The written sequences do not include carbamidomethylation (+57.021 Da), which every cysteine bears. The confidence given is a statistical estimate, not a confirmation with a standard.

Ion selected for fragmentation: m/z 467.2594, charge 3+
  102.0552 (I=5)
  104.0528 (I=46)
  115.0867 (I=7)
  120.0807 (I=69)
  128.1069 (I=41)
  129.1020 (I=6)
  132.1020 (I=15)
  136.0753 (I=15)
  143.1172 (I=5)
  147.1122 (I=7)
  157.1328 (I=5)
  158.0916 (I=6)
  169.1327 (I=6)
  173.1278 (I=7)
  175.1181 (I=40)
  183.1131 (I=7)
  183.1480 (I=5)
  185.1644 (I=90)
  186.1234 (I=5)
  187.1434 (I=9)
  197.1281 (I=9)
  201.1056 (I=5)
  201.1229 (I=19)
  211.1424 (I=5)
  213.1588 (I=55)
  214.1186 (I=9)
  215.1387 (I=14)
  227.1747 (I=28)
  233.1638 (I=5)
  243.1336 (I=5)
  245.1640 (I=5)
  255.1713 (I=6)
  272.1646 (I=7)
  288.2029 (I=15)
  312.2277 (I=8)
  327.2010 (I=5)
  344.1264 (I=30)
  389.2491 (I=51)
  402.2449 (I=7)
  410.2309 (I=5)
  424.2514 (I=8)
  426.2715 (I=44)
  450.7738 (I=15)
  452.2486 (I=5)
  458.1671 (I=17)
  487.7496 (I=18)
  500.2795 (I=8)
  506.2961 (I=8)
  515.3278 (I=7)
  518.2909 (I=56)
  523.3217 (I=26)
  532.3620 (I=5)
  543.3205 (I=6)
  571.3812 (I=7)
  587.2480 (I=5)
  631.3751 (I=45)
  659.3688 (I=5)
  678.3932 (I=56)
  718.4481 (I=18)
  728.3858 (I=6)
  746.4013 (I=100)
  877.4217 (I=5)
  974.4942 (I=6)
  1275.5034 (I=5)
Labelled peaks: y1 +R 175.1181, y2 +I 288.2029, y3 +T 389.2491, y4 +E 518.2909, y5 +L 631.3751, y6 +D 746.4013, y8 +PM 974.4942, y8²⁺ 487.7496, b2 +VI 213.1588, b3 +V 312.2277, b4 +N 426.2715, b5 +P 523.3217, y1-NH3 158.0916, y3-H2O²⁺ 186.1234, y4-H2O 500.2795, y6-H2O 728.3858, b5-NH3 506.2961, a2 185.1644, int. TI-CO 187.1434, int. TI-H2O 197.1281, int. VN 214.1186, int. TI 215.1387, int. LE 243.1336, int. IVN 327.2010, int. PMD 344.1264, int. IVNP 424.2514, int. NPMD 458.1671, imm. E 102.0552, imm. M 104.0528
Candidate sequences:
#1 VIVNPMDLETIR [99%]
Mods: none
Protein match: Transcription initiation factor TFIID subunit 1 (TAF1, P21675)
Protein positions: 1564-1575
Measured neutral mass: 1398.756 Da

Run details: The sample derives from Homo sapiens. Recorded for this sample: strain: K562; treatment: none (nuclear proteome); extract: nuclear extract, FASP digest; method: label-free, SAX fractionation; fraction: SAX pH 11. Cleaved with trypsin. The technique used to fragment the peptides was HCD.